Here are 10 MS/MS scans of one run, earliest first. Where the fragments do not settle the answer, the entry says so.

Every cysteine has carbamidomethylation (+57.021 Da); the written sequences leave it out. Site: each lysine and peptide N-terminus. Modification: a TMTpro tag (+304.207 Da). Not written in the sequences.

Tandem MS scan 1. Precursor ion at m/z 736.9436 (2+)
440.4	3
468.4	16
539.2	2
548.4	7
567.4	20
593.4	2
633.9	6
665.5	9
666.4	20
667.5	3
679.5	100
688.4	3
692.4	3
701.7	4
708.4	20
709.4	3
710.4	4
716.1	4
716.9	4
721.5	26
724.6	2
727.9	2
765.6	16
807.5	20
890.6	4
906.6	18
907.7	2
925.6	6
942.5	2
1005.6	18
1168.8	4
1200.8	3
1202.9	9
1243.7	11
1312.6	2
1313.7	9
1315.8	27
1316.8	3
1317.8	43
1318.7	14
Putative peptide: YVVVCKP
Confidence in the match: very high, 99%
Other possibilities: none close
Explained intensity: 58%; Backbone bonds with an ion: 6 of 6; Precursor neutral mass: 1471.873 Da; Peptide ends: one end was not made by the enzyme
Fragment matches:
b6(2+): 679.5
b3: 666.4
y3: 708.4
b2: 567.4
y4: 807.5
y6: 1005.6
y5: 906.6
b1: 468.4
b4: 765.6
y2: 548.4
b5: 925.6
a1: 440.4
y3 13C: 709.4
b3 13C: 667.5
y5 13C: 907.7
precursor-H2O(2+): 727.9

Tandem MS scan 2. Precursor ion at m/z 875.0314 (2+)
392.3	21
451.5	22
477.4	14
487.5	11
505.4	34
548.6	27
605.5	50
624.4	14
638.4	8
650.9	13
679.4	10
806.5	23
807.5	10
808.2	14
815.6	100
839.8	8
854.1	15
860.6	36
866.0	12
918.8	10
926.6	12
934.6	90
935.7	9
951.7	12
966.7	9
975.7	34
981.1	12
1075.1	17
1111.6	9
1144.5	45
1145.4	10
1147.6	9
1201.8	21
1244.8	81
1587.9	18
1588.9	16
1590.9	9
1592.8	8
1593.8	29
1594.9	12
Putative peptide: SLPGFQPIGPK
Confidence in the match: very high, 99%
Other possibilities: none close
Explained intensity: 59%; Backbone bonds with an ion: 7 of 10; Precursor neutral mass: 1748.048 Da; Peptide ends: one end was not made by the enzyme
Fragment matches:
y5: 815.6
b6: 934.6
y9: 1244.8
y3: 605.5
b2: 505.4
y2: 548.6
b5: 806.5
y1: 451.5
b9: 1201.8
b1: 392.3
a2: 477.4
precursor-H2O(2+): 866.0
y6-NH3: 926.6
b2-H2O: 487.5
b5 13C: 807.5
b6 13C: 935.7

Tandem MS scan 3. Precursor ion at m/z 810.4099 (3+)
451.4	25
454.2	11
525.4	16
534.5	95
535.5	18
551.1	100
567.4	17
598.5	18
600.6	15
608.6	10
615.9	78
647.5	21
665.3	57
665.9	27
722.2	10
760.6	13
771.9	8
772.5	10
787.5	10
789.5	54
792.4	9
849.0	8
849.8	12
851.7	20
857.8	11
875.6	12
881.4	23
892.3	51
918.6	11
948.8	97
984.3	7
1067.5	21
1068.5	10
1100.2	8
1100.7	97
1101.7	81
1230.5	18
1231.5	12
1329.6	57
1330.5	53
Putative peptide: WN[+0.9840]GEGSMYVPQDLLPVYR
Confidence in the match: high, 90%
Other possibilities: none close
Explained intensity: 75%; Backbone bonds with an ion: 8 of 17; Precursor neutral mass: 2428.208 Da
Fragment matches:
y9(2+): 551.1
b14(2+): 948.8
y9: 1100.7
y4: 534.5
y9 13C: 1101.7
b8(2+): 615.9
b9: 1329.6
b9(2+): 665.3
b9 13C: 1330.5
b13(2+): 892.3
y5: 647.5
b7: 1067.5
b8: 1230.5
y4 13C: 535.5
y10(2+): 600.6
y6: 760.6
y7: 875.6
b8 13C: 1231.5
b6-H2O: 918.6
b7 13C: 1068.5
b4: 792.4

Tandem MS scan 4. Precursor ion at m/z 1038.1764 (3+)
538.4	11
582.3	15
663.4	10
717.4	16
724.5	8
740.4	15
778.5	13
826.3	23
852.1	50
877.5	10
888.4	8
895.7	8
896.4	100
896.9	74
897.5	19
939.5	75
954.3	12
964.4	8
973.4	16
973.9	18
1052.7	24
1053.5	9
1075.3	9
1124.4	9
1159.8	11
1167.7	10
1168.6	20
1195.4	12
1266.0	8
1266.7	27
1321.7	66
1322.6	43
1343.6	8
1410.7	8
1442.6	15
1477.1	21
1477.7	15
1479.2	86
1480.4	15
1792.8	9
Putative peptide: NYPVVSIEDPFDQDDWAAWSK with a sodium ion in place of a proton (+21.982 Da); the site is not settled
Confidence in the match: high, 90%
Other possibilities: none close
Precursor neutral mass: 3111.507 Da
Fragment matches:
y12(2+): 896.4
b9: 1321.7
b9 13C: 1322.6
y6: 1052.7
b14(2+): 973.9
b2: 582.3
b4: 778.5
b18(2+): 1195.4
y13(2+): 954.3
b17(2+): 1159.8
y2: 538.4
y7: 1167.7
b5: 877.5
y6 13C: 1053.5
y15(2+): 1075.3
b16(2+): 1124.4
y19(2+): 1266.0
b6 or b14-H2O(2+): 964.4
y3: 724.5

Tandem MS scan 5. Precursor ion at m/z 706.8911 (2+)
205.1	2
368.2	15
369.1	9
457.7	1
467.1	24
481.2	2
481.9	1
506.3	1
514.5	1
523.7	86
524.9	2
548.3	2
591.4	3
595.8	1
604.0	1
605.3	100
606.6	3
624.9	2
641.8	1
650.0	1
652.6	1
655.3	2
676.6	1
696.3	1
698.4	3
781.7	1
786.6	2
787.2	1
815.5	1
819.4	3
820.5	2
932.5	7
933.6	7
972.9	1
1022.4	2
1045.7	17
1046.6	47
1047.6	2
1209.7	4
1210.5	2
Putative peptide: SQAIDLLYW
Confidence in the match: moderate, 75%
Other possibilities: none close
Precursor neutral mass: 1411.768 Da
Fragment matches:
b7: 1045.7
y2: 368.2
b6: 932.5
b3: 591.4
b5: 819.4
b5 13C: 820.5

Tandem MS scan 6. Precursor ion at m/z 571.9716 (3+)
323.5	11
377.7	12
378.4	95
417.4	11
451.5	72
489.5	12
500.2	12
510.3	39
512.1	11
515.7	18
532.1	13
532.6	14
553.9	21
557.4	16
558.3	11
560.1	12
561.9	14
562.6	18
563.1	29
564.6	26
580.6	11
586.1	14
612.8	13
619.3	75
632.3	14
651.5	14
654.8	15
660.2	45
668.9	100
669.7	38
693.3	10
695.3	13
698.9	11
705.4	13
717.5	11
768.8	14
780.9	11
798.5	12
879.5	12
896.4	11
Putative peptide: VLDVSNSFAVPFD
Confidence in the match: moderate, 80%
Other possibilities: none close
Precursor neutral mass: 1712.893 Da
Fragment matches:
b10(2+): 668.9
y3: 378.4
b9(2+): 619.3
b10-H2O(2+): 660.2
b7(2+): 510.3
b3: 632.3
y6: 695.3
a2: 489.5
y8: 896.4
b11(2+): 717.5

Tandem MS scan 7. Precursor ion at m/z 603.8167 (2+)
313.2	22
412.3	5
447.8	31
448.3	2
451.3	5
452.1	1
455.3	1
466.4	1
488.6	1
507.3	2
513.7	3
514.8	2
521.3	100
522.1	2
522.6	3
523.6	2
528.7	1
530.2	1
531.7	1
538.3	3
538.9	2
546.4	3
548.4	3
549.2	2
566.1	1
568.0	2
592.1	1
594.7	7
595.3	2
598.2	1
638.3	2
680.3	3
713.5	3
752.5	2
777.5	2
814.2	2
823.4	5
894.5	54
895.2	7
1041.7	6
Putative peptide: FWNAAFF
Confidence in the match: very high, 99%
Other possibilities: none close
Explained intensity: 30%; Backbone bonds with an ion: 4 of 6; Precursor neutral mass: 1205.619 Da; Peptide ends: one end was not made by the enzyme
Fragment matches:
b5: 894.5
y2: 313.2
b6: 1041.7
b4: 823.4
b3: 752.5

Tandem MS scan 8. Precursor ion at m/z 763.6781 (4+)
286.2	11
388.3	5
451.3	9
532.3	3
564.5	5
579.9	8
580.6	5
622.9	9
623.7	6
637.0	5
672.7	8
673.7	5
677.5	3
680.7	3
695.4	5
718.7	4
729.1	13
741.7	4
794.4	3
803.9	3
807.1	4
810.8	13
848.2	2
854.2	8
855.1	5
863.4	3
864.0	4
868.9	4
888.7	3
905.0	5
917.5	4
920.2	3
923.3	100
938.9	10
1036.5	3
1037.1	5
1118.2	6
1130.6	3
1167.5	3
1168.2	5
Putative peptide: VSVEQIANVVLYSSDYYVKPVA
Confidence in the match: low, 60%
Other possibilities: none close
Precursor neutral mass: 3050.683 Da
Fragment matches:
b12(2+): 810.8
b11(2+): 729.1
y3: 286.2
b9(2+): 622.9
b13(2+): 854.2
b17(2+): 1118.2

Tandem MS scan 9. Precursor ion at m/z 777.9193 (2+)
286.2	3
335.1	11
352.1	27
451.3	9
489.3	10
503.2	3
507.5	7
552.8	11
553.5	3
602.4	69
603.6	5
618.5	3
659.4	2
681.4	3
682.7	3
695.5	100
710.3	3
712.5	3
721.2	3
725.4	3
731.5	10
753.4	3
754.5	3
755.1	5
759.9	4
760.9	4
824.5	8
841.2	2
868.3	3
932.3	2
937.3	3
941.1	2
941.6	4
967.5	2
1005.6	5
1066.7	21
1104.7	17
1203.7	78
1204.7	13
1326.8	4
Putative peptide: IEALGGCVVWF
Confidence in the match: very high, 98%
Other possibilities: none close
Explained intensity: 39%; Backbone bonds with an ion: 6 of 10; Precursor neutral mass: 1553.824 Da; Peptide ends: one end was not made by the enzyme
Fragment matches:
b9: 1203.7
y2: 352.1
b8: 1104.7
b9 13C: 1204.7
y2-NH3: 335.1
b4: 731.5
y3: 451.3
y7: 824.5
b7: 1005.6
y8: 937.3
b3: 618.5
y5: 710.3

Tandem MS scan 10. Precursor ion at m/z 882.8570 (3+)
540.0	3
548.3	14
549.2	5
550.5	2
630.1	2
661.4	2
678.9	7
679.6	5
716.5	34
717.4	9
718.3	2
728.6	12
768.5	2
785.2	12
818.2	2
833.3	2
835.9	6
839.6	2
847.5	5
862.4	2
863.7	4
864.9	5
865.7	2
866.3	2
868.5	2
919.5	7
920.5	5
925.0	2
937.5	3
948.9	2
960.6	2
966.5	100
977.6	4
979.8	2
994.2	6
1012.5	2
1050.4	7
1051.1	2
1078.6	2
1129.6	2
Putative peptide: AMAVLEPLQVVITNFPAPK
Confidence in the match: high, 90%
Other possibilities: none close
Explained intensity: 76%; Backbone bonds with an ion: 8 of 18; Precursor neutral mass: 2645.549 Da
Fragment matches:
b15(2+): 966.5
y4: 716.5
y2: 548.3
b11(2+): 728.6
b12(2+): 785.2
y4 13C: 717.4
b10(2+): 678.9
b6: 919.5
b6 13C: 920.5
y2 13C: 549.2
y5: 863.7
y6: 977.6
y7(2+): 540.0
y6-NH3: 960.6
y7: 1078.6

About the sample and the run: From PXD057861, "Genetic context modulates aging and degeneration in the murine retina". The sample was prepared from Mus musculus. Sample conditions: material: retina; mixed conditions: nine mouse strains at 4, 12 and 18 months, both sexes, plus pooled carrier channel. Digestion of the proteins employed trypsin. Spectra were recorded on Orbitrap Eclipse using CID fragmentation. Expect fragment mass errors of up to 0.5 m/z.